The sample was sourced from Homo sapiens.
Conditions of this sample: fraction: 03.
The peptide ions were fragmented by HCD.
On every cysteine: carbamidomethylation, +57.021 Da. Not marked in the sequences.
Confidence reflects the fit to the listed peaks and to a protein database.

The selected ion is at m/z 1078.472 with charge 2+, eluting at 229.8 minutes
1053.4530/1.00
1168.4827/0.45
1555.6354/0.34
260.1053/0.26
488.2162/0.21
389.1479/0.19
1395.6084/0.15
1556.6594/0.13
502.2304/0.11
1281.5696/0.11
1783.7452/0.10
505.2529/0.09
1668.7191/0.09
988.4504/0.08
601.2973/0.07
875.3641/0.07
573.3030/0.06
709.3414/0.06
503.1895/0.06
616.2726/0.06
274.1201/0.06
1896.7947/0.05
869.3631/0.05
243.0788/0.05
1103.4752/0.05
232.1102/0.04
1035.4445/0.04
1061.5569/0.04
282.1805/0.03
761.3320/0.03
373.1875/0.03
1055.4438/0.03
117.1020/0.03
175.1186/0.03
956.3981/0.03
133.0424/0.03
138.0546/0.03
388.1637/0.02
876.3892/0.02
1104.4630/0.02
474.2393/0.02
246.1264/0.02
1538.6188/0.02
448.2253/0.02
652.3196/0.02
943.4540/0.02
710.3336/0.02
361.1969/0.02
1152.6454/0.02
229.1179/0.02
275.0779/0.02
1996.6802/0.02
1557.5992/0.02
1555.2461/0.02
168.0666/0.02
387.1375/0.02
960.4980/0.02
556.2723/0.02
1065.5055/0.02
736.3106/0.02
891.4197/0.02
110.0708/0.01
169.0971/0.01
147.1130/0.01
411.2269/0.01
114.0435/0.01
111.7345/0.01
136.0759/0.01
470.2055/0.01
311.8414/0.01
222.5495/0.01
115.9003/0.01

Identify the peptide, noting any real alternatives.
VCLDICNIDPSCGFGSWR
Probability correct: 0.99

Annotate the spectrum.
133.0424 immonium C(cam), 175.1186 y1, 229.1179 internal LD, 232.1102 a2, 246.1264 internal CL-CO, 260.1053 b2, 274.1201 internal CL, 275.0779 internal CN, 361.1969 y2, 373.1875 b3, 388.1637 internal ICN, 389.1479 internal CLD, 448.2253 y3, 470.2055 b4-H2O, 488.2162 b4, 502.2304 internal CLDI, 503.1895 internal DICN, 505.2529 y4, 573.3030 a5, 601.2973 b5, 652.3196 y5, 709.3414 y6, 761.3320 b6, 869.3631 y7, 875.3641 b7, 956.3981 y8, 988.4504 b8, 1035.4445 y9-H2O, 1053.4530 y9, 1103.4752 b9, 1168.4827 y10, 1281.5696 y11, 1395.6084 y12, 1538.6188 y13-NH3, 1555.6354 y13, 1668.7191 y14, 1783.7452 y15

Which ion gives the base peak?
It is y9 at m/z 1053.4530: the last 9 residues (PSCGFGSWR), charge 1+.